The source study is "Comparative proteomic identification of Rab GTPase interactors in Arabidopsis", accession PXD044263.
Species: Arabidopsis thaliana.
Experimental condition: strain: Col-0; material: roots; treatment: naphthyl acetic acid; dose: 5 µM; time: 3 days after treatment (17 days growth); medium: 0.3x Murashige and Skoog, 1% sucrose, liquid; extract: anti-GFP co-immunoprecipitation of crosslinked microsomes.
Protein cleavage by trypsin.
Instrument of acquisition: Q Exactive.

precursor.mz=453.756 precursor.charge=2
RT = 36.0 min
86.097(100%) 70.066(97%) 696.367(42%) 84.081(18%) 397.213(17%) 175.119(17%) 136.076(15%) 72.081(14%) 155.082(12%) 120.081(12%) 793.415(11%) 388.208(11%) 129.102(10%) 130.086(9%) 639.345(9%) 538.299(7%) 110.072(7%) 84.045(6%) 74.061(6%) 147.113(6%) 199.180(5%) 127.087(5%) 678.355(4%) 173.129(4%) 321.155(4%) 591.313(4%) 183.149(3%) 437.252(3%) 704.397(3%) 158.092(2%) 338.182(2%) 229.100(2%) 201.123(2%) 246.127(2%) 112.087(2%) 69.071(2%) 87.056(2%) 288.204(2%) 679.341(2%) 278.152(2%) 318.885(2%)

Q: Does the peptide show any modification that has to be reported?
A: The answer is no.

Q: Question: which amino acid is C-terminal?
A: Residue: arginine (R).

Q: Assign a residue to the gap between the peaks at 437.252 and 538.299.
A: The gap equals 101.047 and corresponds to threonine (T), which has a residue mass of 101.048.

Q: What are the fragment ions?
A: 175.119: y1, 338.182: y2, 437.252: y3, 538.299: y4, 639.345: y5, 696.367: y6, 793.415: y7, 397.213: y7²⁺, 158.092: y1-NH3, 321.155: y2-NH3, 678.355: y6-H2O, 679.341: y6-NH3, 388.208: y7-H2O²⁺, 183.149: a2, 127.087: int(PG-CO), 155.082: int(PG), 173.129: int(TV-CO), 201.123: int(TV), 70.066: imm. P, 72.081: imm. V, 74.061: imm. T, 86.097: imm. L/I, 112.087: imm. R-NH3, 136.076: imm. Y

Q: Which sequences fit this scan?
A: LPGTTVYR
Certainty: 0.95

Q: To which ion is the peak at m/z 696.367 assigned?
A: m/z 696.367 represents y6, namely the last 6 residues (GTTVYR), charge 1+.

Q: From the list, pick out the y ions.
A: y1, y2, y3, y4, y5, y6 and y7.

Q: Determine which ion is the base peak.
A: m/z: 86.097 | Ion: imm. L/I | Description: the immonium ion of leucine or isoleucine

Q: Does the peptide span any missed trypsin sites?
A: No, none.